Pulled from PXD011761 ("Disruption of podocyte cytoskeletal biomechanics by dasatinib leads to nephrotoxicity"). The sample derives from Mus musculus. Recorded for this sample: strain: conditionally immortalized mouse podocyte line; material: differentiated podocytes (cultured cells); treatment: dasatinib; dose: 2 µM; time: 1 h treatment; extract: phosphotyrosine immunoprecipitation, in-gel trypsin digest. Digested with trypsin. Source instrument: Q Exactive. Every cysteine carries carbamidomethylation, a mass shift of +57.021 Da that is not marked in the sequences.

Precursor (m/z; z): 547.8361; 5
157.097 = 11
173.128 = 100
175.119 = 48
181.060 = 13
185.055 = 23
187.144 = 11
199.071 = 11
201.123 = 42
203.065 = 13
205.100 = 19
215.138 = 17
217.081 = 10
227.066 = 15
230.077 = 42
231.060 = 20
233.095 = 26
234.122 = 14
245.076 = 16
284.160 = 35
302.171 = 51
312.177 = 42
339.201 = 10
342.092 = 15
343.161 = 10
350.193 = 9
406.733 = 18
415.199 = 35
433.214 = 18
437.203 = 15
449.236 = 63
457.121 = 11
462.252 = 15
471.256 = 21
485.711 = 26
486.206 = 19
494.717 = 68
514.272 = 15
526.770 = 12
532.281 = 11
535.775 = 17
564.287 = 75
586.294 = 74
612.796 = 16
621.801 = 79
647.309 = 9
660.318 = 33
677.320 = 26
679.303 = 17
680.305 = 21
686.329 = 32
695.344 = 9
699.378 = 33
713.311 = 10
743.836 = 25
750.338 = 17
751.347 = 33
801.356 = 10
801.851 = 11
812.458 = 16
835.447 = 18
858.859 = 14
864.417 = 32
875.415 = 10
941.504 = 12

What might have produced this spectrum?
SLTMVEDNEDDDEDGEELLHHHR [0.99]

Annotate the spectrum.
173.128 → a2
621.801 → y10++
564.287 → y9++
586.294 → y4
449.236 → y3
302.171 → b3
175.119 → y1
230.077 → int DN
201.123 → b2
312.177 → y2
284.160 → b3-H2O
415.199 → b4-H2O
699.378 → y5
686.329 → y11++
233.095 → int TM
677.320 → y11-H2O++
743.836 → y12++
471.256 → y7++
231.060 → int DD
205.100 → int TM-CO
433.214 → b4
406.733 → y6++
215.138 → int LT
535.775 → y8++
245.076 → int ED
612.796 → y10-H2O++
812.458 → y6
227.066 → int ED-H2O
462.252 → y7-H2O++
514.272 → b5-H2O
858.859 → y14++
203.065 → int DD-CO
526.770 → y8-H2O++
941.504 → y7
187.144 → int LT-CO
801.851 → y13++ iso1
532.281 → b5
217.081 → int ED-CO
801.356 → y13++
350.193 → y5++

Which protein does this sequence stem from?
Prelamin-A/C (Lmna, P48678), residues 546 to 568 (other genes whose proteins hold it: 1).

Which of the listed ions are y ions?
y1, y2, y3, y4, y5, y6, y7, y8, y9, y10, y11, y12, y13 and y14.

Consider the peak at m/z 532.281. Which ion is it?
Ion: b5. m/z: 532.281. Corresponds to the first 5 residues (SLTMV), charge 1+.